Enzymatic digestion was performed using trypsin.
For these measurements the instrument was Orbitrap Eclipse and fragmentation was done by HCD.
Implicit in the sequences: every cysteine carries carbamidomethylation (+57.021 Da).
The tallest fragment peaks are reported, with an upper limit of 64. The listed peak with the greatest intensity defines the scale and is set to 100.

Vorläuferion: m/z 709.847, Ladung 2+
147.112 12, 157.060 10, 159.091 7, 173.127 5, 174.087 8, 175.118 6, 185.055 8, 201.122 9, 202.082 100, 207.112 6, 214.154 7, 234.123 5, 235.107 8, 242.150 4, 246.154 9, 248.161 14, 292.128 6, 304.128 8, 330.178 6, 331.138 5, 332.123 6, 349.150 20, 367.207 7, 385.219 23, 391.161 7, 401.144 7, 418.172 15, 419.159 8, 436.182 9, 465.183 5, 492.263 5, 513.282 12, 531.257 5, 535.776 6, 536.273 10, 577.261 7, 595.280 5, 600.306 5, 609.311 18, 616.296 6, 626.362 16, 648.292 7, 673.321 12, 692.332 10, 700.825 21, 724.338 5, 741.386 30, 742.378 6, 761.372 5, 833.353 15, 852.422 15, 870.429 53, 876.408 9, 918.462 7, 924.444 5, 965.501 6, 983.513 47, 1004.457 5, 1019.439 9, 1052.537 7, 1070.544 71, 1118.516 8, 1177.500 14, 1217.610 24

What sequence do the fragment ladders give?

The precursor m/z of 709.847 at charge 2+ translates to a neutral mass of 1417.679 Da.

y fragments, read from the C-terminus, starting with one water and one proton (19.018):
y1 147.112: +128.094 = K
y2 248.161: +101.049 = T
y3 385.219: +137.058 = H
y4 513.282: +128.063 = Q
y5 626.362: +113.080 = L/I
y6 741.386: +115.024 = D
y7 870.429: +129.043 = E
y8 983.513: +113.084 = L/I
y9 1070.544: +87.031 = S
y10 1217.610: +147.066 = F
MH+ exceeds the last y ion by 201.08, corresponding to a gap that could be N + S

b series read N-terminus first; origin at a proton (1.007):
b2 202.082: +201.075 = a gap that could be N + S
b3 349.150: +147.068 = F
b4 436.182: +87.032 = S

Reading, N- to C-terminus: <201.075>FSLEDLQHTK (unresolved stretches are given as masses). L stands for leucine or isoleucine, which have the same mass.

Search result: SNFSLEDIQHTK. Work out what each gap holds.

201.075: SN, 201.075 by calculation
The whole peptide comes to 1417.684 Da, against 1417.679 measured.

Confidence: high, 99%
Peak identities:
* 147.11 = y(1)
* 173.13 = int(SL-CO)
* 174.09 = a(2)
* 185.06 = b(2)-NH3
* 201.12 = int(SL)
* 202.08 = b(2)
* 207.11 = int(FS-CO)
* 214.15 = int(IQ-CO)
* 235.11 = int(FS)
* 242.15 = int(IQ)
* 248.16 = y(2)
* 331.14 = b(3)-H2O
* 332.12 = b(3)-NH3
* 349.15 = b(3)
* 367.21 = y(3)-H2O
* 385.22 = y(3)
* 418.17 = b(4)-H2O
* 419.16 = b(4)-NH3
* 436.18 = b(4)
* 492.26 = y(8)^2
* 513.28 = y(4)
* 531.26 = b(5)-H2O
* 535.78 = y(9)^2
* 577.26 = b(10)-H2O^2
* 600.31 = y(10)-H2O^2
* 609.31 = y(10)^2
* 626.36 = y(5)
* 741.39 = y(6)
* 852.42 = y(7)-H2O
* 870.43 = y(7)
* 965.50 = y(8)-H2O
* 983.51 = y(8)
* 1052.54 = y(9)-H2O
* 1070.54 = y(9)
* 1217.61 = y(10)